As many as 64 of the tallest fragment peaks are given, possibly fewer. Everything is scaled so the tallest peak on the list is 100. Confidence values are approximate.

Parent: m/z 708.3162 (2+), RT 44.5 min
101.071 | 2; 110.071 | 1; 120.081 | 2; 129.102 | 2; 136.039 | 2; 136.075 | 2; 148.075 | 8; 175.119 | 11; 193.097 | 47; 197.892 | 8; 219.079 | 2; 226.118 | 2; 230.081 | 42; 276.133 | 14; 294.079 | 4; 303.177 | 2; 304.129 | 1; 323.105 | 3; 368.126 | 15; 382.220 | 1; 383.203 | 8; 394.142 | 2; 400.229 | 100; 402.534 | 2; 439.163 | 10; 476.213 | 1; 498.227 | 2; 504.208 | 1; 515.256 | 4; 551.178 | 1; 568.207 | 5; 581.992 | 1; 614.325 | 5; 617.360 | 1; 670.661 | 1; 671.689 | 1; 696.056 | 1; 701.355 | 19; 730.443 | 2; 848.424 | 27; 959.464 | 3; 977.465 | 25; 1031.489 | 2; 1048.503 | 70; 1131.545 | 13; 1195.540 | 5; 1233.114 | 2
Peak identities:
175.119  y1 +R
303.177  y2 +Q
400.229  y3 +P
515.256  y4 +D
614.325  y5 +V
701.355  y6 +S
848.424  y7 +F
977.465  y8 +E
1048.503  y9 +A
1195.540  y10 +M(+15.99)
368.126  b2 +(+57.02)-YM(+15.99)
439.163  b3 +A
568.207  b4 +E
382.220  y3-H2O
383.203  y3-NH3
498.227  y4-NH3
959.464  y8-H2O
1131.545  y10-CH4SO
304.129  b2-CH4SO
504.208  b4-CH4SO
193.097  a1
219.079  int. M(+15.99)A
226.118  int. PQ
101.071  Imm-Q
120.081  Imm-F
136.075  Imm-Y
Candidate peptides:
* (+57.02)-YM(+15.99)AEFSVDPQR (0.85)
Modifications: carbamidomethylation on the N-terminus and oxidation on M2 | Formula: C61H90N16O21S | Monoisotopic mass: 1414.6187 Da | Matched intensity: 79% | Bond coverage: 10 of 10 | From protein: 14-3-3 epsilon (Q9U491) | Organism: Schistosoma mansoni | Order not fixed by the main ion series: none

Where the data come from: Species sampled: Schistosoma mansoni. Sample details: material: esophageal fragment of adult worm; time: adult, 45 days after mouse infection. Protease used: trypsin. What were the spectra measured on? Q Exactive HF.